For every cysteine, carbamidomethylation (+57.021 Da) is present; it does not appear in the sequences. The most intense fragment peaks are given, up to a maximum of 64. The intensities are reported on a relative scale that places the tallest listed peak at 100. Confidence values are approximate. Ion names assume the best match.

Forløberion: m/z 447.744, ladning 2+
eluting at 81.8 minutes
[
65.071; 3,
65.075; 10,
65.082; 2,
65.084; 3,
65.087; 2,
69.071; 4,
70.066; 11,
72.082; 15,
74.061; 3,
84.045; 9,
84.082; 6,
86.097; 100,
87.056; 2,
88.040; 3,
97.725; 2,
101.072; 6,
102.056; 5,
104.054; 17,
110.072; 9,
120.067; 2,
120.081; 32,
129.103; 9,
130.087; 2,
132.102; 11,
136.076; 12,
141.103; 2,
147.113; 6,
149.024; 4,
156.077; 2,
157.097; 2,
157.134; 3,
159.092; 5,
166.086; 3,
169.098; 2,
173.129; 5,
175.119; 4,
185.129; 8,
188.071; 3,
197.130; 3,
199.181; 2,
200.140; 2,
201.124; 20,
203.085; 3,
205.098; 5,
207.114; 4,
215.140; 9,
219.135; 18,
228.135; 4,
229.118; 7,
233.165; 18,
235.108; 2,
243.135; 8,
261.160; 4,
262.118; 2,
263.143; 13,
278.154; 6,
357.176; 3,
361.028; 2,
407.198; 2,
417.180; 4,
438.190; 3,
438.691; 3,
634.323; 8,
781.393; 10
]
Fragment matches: y1 +K at 147.113, y2 +M at 278.154, y3 +E at 407.198, y5 +NI at 634.323, y6 +F at 781.393, b2 +IF at 261.160, y1-H2O at 129.103, y1-NH3 at 130.087, a2 at 233.165, internal-NI-CO at 200.140, internal-IE-CO at 215.140, internal-NI at 228.135, internal-IE at 243.135, internal-FN at 262.118, internal-NIE at 357.176, Imm-E-H2O at 84.045, Imm-K-NH3 at 84.082, Imm-L/I at 86.097, Imm-N at 87.056, Imm-E at 102.056, Imm-M at 104.054, Imm-F at 120.081
Candidate peptides:
* IFNIEMK 0.65
* none of these 0.35
Observed mass: 893.473 Da

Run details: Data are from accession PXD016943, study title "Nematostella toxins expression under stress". The specimen is from Nematostella vectensis. Sample conditions: material: whole polyps (3 females pooled); strain: North Carolina population; treatment: control (20 °C, normal conditions). Digested with trypsin. Instrument and fragmentation method: Q Exactive, HCD.